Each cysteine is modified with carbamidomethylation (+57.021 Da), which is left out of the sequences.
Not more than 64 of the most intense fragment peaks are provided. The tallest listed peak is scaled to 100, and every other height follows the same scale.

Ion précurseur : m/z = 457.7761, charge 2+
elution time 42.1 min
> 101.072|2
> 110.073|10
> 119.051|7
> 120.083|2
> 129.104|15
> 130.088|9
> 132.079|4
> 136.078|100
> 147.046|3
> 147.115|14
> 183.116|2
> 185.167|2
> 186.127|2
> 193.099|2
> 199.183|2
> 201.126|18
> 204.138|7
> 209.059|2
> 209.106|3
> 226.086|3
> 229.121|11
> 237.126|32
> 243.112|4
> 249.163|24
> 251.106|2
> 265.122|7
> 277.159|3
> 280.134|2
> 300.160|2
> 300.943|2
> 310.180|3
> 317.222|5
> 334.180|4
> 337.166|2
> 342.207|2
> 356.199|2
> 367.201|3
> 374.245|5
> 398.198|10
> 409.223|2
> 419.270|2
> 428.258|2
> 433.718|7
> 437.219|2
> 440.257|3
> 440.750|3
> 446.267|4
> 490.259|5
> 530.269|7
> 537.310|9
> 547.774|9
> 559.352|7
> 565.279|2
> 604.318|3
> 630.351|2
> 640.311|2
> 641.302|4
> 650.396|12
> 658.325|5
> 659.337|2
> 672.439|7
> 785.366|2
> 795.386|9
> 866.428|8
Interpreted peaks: y1 +K at 147.115; y3 +GL at 317.222; y4 +E at 446.267; y5 +I at 559.352; y6 +L at 672.439; b2 +NQ at 243.112; b3 +L at 356.199; y1-18 at 129.104; y1-17 at 130.088; y4-18 at 428.258; b2-17 at 226.086; immonium Q at 101.072
Call: NQLIEGLK 90%
Modifications: none
Formula: C40H71N11O13
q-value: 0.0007
Stretches of unproven order: N1-Q2, G6-L7

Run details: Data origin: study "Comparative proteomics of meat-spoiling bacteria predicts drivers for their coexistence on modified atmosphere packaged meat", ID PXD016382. The sample: material: bacterial cells; medium: meat simulation medium; time: exponential growth phase. The protein sample was treated with trypsin for digestion. Spectra were recorded on Q Exactive HF-X using HCD fragmentation.